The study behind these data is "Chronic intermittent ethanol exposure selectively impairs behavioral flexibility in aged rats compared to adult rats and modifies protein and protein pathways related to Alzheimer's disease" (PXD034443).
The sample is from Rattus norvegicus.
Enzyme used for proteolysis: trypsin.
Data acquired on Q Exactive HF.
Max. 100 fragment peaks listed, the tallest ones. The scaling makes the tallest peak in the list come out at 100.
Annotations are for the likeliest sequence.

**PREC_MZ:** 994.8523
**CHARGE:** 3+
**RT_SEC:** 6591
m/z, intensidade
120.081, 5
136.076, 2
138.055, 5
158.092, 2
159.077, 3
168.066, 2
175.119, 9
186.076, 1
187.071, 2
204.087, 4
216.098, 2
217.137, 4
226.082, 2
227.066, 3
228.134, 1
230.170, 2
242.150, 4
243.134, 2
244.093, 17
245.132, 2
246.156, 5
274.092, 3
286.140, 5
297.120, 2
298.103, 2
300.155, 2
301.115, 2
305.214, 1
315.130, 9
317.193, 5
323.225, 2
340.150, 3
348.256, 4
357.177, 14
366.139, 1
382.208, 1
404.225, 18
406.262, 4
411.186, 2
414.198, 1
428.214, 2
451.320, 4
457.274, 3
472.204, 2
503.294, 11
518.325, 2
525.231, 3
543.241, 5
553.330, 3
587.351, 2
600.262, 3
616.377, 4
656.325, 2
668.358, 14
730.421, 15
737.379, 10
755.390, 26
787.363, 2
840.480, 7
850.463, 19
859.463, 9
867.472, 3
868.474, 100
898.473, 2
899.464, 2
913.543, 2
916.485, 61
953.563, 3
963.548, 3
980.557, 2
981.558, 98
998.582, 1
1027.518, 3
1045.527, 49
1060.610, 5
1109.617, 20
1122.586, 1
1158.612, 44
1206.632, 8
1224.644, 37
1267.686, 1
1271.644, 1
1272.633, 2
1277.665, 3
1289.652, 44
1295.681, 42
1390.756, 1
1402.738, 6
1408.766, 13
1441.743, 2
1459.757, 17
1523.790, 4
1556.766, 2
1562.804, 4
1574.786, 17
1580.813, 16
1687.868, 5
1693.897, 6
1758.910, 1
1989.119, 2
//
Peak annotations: 175.119: y1 +R | 246.156: y2 +A | 317.193: y3 +A | 404.225: y4 +S | 503.294: y5 +V | 616.377: y6 +I | 730.421: y7 +N | 859.463: y8 +E | 916.485: y9 +G | 1045.527: y10 +E | 1158.612: y11 +L | 1289.652: y12 +M | 1402.738: y13 +L | 1459.757: y14 +G | 1574.786: y15 +D | 1687.868: y16 +L | 1758.910: y17 +A | 406.262: b1 +[TMTpro]-T | 553.330: b2 +F | 668.358: b3 +D | 755.390: b4 +S | 868.474: b5 +L | 981.558: b6 +I | 1109.617: b7 +Q | 1224.644: b8 +D | 1295.681: b9 +A | 1408.766: b10 +L | 1523.790: b11 +D | 1580.813: b12 +G | 1693.897: b13 +L | 158.092: y1-NH3 | 898.473: y9-H2O | 899.464: y9-NH3 | 1027.518: y10-H2O | 1271.644: y12-H2O | 1272.633: y12-NH3 | 1441.743: y14-H2O | 1556.766: y15-H2O | 737.379: b4-H2O | 850.463: b5-H2O | 963.548: b6-H2O | 1206.632: b8-H2O | 1277.665: b9-H2O | 1390.756: b10-H2O | 1562.804: b12-H2O | 840.480: a5 | 953.563: a6 | 1267.686: a9 | 159.077: int(SA) | 187.071: int(DA) | 216.098: int(QD-CO) | 217.137: int(LM-CO) | 228.134: int(NI) | 242.150: int(IQ) | 243.134: int(LE) | 244.093: int(QD) | 245.132: int(LM) | 286.140: int(LDG) | 300.155: int(DAL) | 301.115: int(GEN) | 315.130: int(QDA) | 357.177: int(IQD) | 414.198: int(GENI) | 428.214: int(IQDA) | 120.081: immonium F | 305.214: cleaved tag
Candidate sequences:
- [TMTpro]-TFDSLIQDALDGLMLEGENIVSAAR (prob. 0.99)
Precursor error: +0.3 ppm | Explained intensity: 91% | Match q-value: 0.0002 | Protein match: Exocyst complex component 7 (Exoc7, O54922) | Residues: 312-336 | Organism: Rattus norvegicus | Order not shown by the fragments: none